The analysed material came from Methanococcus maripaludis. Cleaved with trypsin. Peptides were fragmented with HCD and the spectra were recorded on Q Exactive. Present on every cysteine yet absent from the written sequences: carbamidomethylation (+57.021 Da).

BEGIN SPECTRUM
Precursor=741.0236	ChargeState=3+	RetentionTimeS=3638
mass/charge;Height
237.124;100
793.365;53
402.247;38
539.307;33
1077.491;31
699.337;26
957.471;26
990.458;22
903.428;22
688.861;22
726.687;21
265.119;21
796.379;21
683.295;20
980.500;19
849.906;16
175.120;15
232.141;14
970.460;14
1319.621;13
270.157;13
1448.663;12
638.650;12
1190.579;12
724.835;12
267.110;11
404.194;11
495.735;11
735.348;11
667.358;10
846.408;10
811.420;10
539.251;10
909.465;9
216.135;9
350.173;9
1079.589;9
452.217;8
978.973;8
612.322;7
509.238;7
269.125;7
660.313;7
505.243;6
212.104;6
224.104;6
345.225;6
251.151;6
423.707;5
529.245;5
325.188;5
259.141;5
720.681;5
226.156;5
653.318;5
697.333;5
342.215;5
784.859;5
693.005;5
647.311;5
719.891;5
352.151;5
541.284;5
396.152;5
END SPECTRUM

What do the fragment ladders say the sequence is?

Precursor at m/z 741.0236 and 3+, hence neutral mass 2220.049 Da.

The y-ion series, read from the C-terminus, with a start of 19.018 (water plus a proton):
y1 175.120: +156.102 = R
y2 232.141: +57.021 = G
y3 345.225: +113.084 = L/I
y4 402.247: +57.022 = G
y5 539.307: +137.060 = H
y6 699.337: +160.030 = C(+57.02)
y7 846.408: +147.071 = F
y8 903.428: +57.020 = G
y9 990.458: +87.030 = S
y10 1077.491: +87.033 = S
y11 1190.579: +113.088 = L/I
y12 1319.621: +129.042 = E
y13 1448.663: +129.042 = E
How far from the last y ion to MH+? 772.39 = a stretch of undetermined residues

b-ion series, N-terminus onward, starting at 1.007 (a proton):
b2 265.119: +264.112 = a gap, perhaps T + Y
b3 352.151: +87.032 = S

From b 352.151, y 1448.663 and the neutral mass: 421.25 = a stretch of undetermined residues

These singly charged ions give only part of the sequence: [gap 264.112]S[gap 421.25]EELSSGFCHGLGR. Each L may be isoleucine.

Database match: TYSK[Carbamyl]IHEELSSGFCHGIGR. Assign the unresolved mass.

TY weighs 264.111, for the gap of 264.112.
K[Carbamyl]IH weighs 421.244, for the gap of 421.25.
Calculated mass 2220.038 Da; observed 2220.049 Da.

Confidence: good
Labelled peaks: 175.120 (y_1), 232.141 (y_2), 237.124 (a_2), 251.151 (internal-IH), 259.141 (internal-SK[Carbamyl]), 265.119 (b_2), 267.110 (internal-HE), 270.157 (y_5++), 345.225 (y_3), 350.173 (y_6++), 352.151 (b_3), 396.152 (internal-HEE), 402.247 (y_4), 423.707 (y_7++), 452.217 (y_8++), 495.735 (y_9++), 505.243 (b_4-H2O), 509.238 (internal-IHEE), 539.251 (y_10++), 539.307 (y_5), 660.313 (y_12++), 699.337 (y_6), 724.835 (y_13++), 735.348 (prec-NH3+++), 784.859 (y_14-NH3++), 793.365 (y_14++), 846.408 (y_7), 849.906 (y_15++), 903.428 (y_8), 970.460 (y_17-NH3++), 978.973 (y_17++), 990.458 (y_9), 1077.491 (y_10), 1190.579 (y_11), 1319.621 (y_12), 1448.663 (y_13)